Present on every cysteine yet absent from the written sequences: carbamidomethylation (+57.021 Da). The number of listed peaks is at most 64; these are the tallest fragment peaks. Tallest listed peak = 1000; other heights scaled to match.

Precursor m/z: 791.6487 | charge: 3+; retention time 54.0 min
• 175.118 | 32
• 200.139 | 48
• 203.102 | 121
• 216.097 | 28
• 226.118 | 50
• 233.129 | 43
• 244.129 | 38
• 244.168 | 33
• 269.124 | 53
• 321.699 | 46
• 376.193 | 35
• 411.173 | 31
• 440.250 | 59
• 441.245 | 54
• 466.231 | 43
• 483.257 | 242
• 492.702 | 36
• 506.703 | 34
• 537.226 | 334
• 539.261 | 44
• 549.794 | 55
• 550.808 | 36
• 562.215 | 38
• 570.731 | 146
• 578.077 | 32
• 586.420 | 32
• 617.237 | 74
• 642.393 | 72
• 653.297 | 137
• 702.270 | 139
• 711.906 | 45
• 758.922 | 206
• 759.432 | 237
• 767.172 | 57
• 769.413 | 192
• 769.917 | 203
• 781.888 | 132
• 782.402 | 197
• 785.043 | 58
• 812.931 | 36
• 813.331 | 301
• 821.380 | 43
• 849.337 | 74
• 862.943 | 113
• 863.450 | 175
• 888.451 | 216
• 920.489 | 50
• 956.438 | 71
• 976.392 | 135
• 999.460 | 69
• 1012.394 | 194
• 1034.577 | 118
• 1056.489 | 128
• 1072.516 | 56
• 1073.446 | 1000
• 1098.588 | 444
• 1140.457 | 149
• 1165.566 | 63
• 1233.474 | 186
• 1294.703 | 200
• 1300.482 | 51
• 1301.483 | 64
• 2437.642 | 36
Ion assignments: 175.118 -> y1 | 376.193 -> y3 | 539.261 -> y4 | 653.297 -> y5 | 813.331 -> y6 | 976.392 -> y7 | 1073.446 -> y8 | 537.226 -> y8 2+ | 1233.474 -> y9 | 617.237 -> y9 2+ | 702.270 -> b5 | 849.337 -> b6 | 1012.394 -> b7 | 506.703 -> b7 2+ | 1140.457 -> b8 | 570.731 -> b8 2+ | 1300.482 -> b9 | 562.215 -> b8-NH3 2+ | 1301.483 -> b9 13C
Sequence: FCHEQFYQCPYCNYNSR - 0.99
PTMs: only the fixed ones | Calculated mass: 2371.9197 Da | Mass error: +1.9 ppm | Cleavages seen: 11 of 16 | Source protein: Zinc finger homeobox protein 4 (ZFHX4, Q86UP3) | Residues: 1166-1182 | Species: Homo sapiens | Neutral mass: 2371.924 Da

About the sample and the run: The sample was sourced from Homo sapiens. Digestion of the proteins employed trypsin. Fragmentation method: HCD.